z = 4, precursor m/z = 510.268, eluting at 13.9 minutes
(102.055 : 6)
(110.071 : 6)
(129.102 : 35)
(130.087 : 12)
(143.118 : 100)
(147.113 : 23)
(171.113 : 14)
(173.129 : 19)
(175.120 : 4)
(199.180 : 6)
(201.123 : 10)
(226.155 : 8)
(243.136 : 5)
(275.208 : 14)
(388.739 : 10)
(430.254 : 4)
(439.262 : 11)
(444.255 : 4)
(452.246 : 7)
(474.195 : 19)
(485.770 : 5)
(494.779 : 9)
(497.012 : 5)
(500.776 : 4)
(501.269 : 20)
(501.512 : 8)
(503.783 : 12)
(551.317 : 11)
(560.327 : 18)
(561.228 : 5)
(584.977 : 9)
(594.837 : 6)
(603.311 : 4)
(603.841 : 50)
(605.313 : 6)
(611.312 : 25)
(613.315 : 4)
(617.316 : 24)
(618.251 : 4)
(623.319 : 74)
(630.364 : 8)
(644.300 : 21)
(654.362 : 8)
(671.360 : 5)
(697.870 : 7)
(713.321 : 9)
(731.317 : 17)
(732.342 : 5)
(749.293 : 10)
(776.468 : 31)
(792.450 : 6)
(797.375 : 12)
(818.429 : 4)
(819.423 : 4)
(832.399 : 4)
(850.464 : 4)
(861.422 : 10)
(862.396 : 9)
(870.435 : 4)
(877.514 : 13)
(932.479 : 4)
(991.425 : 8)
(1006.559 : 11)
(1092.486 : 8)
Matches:
* GIDRSDSTSLETPKFEKK (99%)
Modified residues: none
Elemental formula: C87H144N24O32
Calculated monoisotopic mass: 2037.0378 Da
Intensity explained: 69%
Backbone bonds with an ion: 12 of 17
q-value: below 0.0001
Protein: Glutamyl-tRNA(Gln) amidotransferase subunit A (gatA, Q6LX43)
Position in protein: 208-225
Protein's organism: Methanococcus maripaludis
Order not fixed by the main ion series: G1-I2, R4-D6, P13-K14, F15-E16
Fragment ions:
m/z 102.06: Imm-E
m/z 129.10: y1-H2O
m/z 130.09: y1-NH3
m/z 143.12: a2
m/z 147.11: y1
m/z 171.11: b2
m/z 173.13: int(SL-CO)
m/z 201.12: int(SL)
m/z 226.16: int(PK)
m/z 243.14: int(LE)
m/z 275.21: y2
m/z 388.74: y6^2
m/z 430.25: y7-H2O^2
m/z 439.26: y7^2
m/z 474.20: int(DRSD)
m/z 494.78: y8-H2O^2
m/z 503.78: y8^2
m/z 551.32: y4
m/z 560.33: y9^2
m/z 584.98: y15^3
m/z 594.84: y10-H2O^2
m/z 603.84: y10^2
m/z 623.32: y16^3
m/z 630.36: int(PKFEK)
m/z 644.30: b6
m/z 654.36: y11^2
m/z 713.32: b7-H2O
m/z 776.47: y6
m/z 877.51: y7
m/z 1006.56: y8

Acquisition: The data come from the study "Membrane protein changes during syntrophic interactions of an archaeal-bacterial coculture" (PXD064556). The study covers Nitratidesulfovibrio vulgaris str. Hildenborough and Methanococcus maripaludis S2. Sample conditions: treatment: monoculture; material: whole cells; medium: CCMA medium, anaerobic, 37 °C; time: stationary phase. The digesting enzyme was trypsin. Instrument: Orbitrap Exploris 480 (fragmentation by HCD).